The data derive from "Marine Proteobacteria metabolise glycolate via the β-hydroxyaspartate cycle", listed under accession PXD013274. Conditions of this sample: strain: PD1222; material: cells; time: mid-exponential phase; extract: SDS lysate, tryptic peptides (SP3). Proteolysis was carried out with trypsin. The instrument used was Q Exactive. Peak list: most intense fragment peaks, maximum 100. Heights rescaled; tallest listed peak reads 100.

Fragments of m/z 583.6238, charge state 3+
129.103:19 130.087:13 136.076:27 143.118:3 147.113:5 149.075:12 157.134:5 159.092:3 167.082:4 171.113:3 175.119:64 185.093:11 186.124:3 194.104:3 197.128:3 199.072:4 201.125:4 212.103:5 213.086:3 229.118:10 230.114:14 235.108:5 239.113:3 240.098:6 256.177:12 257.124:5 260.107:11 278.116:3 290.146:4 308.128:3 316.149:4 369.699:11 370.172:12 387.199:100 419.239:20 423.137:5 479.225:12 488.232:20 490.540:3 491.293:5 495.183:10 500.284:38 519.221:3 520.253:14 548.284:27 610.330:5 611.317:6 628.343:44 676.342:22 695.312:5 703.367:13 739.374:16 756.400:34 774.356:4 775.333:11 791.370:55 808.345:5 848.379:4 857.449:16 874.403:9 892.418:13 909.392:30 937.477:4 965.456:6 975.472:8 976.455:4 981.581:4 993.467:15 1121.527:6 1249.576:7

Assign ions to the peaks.
175.12 y1 +R; 290.15 y2 +D; 387.20 y3 +P; 194.10 y3++; 500.28 y4 +I; 628.34 y5 +Q; 756.40 y6 +Q; 857.45 y7 +T; 256.18 b2 +RV; 419.24 b3 +Y; 548.28 b4 +E; 676.34 b5 +Q; 791.37 b6 +D; 892.42 b7 +T; 993.47 b8 +T; 1121.53 b9 +Q; 1249.58 b10 +Q; 370.17 y3-NH3; 610.33 y5-H2O; 611.32 y5-NH3; 739.37 y6-NH3; 369.70 y6-H2O++; 874.40 b7-H2O; 488.23 b8-H2O++; 185.09 PD-CO internal; 212.10 TQ-H2O internal; 213.09 PD internal; 230.11 TQ internal; 257.12 QQ internal; 136.08 imm(Y)

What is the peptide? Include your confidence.
RVYEQDTTQQIPDR
Conf.: near certain, 99%
Could also be: nothing close

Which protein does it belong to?
Anti-sigma factor NepR domain-containing protein (Pden_2821, A1B5W1), residues 23 to 36.